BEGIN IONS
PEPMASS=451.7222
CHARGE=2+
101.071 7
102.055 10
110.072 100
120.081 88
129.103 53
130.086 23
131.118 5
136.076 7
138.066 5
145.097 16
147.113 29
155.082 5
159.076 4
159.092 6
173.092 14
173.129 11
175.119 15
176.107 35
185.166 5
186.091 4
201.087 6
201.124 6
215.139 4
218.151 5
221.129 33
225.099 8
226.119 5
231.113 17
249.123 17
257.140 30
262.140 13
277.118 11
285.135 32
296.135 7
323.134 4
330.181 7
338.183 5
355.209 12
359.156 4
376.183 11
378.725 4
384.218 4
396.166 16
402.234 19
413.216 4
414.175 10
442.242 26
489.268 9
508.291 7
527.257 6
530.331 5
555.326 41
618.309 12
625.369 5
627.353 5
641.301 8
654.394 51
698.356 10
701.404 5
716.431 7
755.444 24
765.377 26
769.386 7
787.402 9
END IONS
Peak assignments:
- y(1), 147.113
- y(2), 262.140
- y(3), 376.183
- y(4), 489.268
- y(5), 618.309
- y(6), 765.377
- b(2), 285.135
- b(3), 414.175
- b(4), 527.257
- b(5), 641.301
- y(1)-H2O, 129.103
- y(1)-NH3, 130.086
- y(3)-NH3, 359.156
- b(3)-H2O, 396.166
- a(2), 257.140
- int. FE-CO, 249.123
- int. FE, 277.118
- imm. E, 102.055
- imm. H, 110.072
- imm. F, 120.081
Candidate peptides:
#1 HFELNDK (prob. 99%)
Modifications: none | Formula: C40H59N11O13 | Calculated mass: 901.4294 Da | Matched intensity: 51% | Protein match: Large ribosomal subunit protein eL42 (RPL44, P17843) | Taxon: Trypanosoma brucei | Observed mass: 901.430 Da | Stretches of unproven order: none

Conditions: Sample from Trypanosoma brucei. BioID streptavidin enrichment; short SDS-PAGE single band, reduction, alkylation, in-gel trypsin digest; nanoLC C18 108 min gradient on Q Exactive, positive mode, top-12 data-dependent HCD. Proteins were cut into peptides with trypsin. Spectra from Q Exactive. Fragment peaks have been charge-reduced to 1+ wherever their charge could be determined.